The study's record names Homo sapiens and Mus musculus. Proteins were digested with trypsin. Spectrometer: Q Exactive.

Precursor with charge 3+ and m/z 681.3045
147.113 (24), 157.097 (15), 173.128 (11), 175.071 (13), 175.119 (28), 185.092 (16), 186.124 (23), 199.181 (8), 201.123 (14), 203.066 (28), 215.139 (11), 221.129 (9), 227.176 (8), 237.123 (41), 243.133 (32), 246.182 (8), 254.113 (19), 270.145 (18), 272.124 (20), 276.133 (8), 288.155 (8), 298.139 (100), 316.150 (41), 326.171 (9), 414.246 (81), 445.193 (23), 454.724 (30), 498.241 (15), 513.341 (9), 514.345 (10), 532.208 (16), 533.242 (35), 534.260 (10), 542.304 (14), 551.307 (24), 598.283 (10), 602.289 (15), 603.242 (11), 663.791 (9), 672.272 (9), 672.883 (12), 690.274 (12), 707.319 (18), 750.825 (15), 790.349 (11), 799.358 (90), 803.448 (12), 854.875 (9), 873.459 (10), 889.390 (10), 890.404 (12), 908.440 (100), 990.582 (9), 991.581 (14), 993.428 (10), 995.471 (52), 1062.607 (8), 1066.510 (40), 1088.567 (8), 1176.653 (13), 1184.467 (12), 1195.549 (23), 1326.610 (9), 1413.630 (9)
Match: DSLEPSSMEASPEMHPAAR
Posterior probability: 0.99
Next best: none close
Chemical formula: C83H132N24O32S2; Theoretical neutral mass: 2040.8881 Da; Precursor mass error: +1.8 ppm; Bonds covered: 12 of 18; Protein match: Brain-enriched guanylate kinase-associated protein (BEGAIN, Q9BUH8); Protein positions: 543-561
Marked peaks: y1 (175.119), y4 (414.246), y5 (551.307), y8 (908.440), y8²⁺ (454.724), y9 (995.471), y9²⁺ (498.241), y10 (1066.510), y11 (1195.549), y11²⁺ (598.283), y13 (1413.630), y13²⁺ (707.319), y14²⁺ (750.825), y15²⁺ (799.358), b2 (203.066), b3 (316.150), b4 (445.193), y15-H2O²⁺ (790.349), y16-H2O²⁺ (854.875), b3-H2O (298.139), a2 (175.071), a3 (288.155), int. PS-CO (157.097), int. SL-CO (173.128), int. PS (185.092), int. SL (201.123), int. LE-CO (215.139), int. LE (243.133), int. PSS-H2O (254.113), int. PSS (272.124), int. PSSME (532.208), int. PSSMEA (603.242)